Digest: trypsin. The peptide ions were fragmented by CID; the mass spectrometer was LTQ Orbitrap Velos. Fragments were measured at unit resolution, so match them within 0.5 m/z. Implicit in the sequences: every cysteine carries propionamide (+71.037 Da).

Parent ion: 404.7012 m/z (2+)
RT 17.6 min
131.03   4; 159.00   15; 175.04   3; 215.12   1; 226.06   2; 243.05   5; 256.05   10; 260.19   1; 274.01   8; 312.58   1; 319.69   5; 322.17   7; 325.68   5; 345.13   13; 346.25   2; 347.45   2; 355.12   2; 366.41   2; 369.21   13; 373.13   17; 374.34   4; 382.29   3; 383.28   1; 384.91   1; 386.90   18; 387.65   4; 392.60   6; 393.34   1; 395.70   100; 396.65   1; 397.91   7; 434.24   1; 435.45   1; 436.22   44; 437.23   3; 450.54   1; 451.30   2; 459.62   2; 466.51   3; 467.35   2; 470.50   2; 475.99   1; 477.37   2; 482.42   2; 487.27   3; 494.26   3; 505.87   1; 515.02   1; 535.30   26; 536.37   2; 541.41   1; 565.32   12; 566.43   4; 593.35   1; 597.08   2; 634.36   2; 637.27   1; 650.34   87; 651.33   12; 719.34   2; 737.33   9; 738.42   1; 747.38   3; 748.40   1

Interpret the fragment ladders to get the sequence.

The precursor ion (m/z 404.7012, charge 2+) has a neutral mass of 807.388 Da.

In the y series, reading runs from the C-terminus and begins at water plus a proton (19.018):
y1 175.04: +156.02 = R
y2 322.17: +147.13 = F
y3 436.22: +114.05 = N
y4 535.30: +99.08 = V
y5 650.34: +115.04 = D
y6 737.33: +86.99 = S
Taking the last y ion from MH+ leaves 71.07 = A

b series read N-terminus first; origin at a proton (1.007):
b2 159.00: +157.99 = a gap that fits A + S, or G + T (order open)
b3 274.01: +115.01 = D
b4 373.13: +99.12 = V
b5 487.27: +114.14 = N
From the end of the b ladder to the whole peptide (MH+, less water): 303.11 = a gap that fits C(+71.04) + E, or F + R, or M(+15.99) + R (order open)

Match = ASDVNFR, mass (calc.) = 807.388 Da.

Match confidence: 0.99
Peak labels:
a(2)+: 131.03
b(2)+: 159.00
y(1)+: 175.04
b(3)-H2O+: 256.05
b(3)+: 274.01
y(2)+: 322.17
y(5)++: 325.68
a(4)+: 345.13
y(6)++: 369.21
b(4)+: 373.13
precursor-H2O++: 395.70
y(3)+: 436.22
y(3)+ M+1: 437.23
b(5)+: 487.27
y(4)+: 535.30
y(4)+ M+1: 536.37
y(5)+: 650.34
y(5)+ M+1: 651.33
y(6)-H2O+: 719.34
y(6)+: 737.33
y(6)+ M+1: 738.42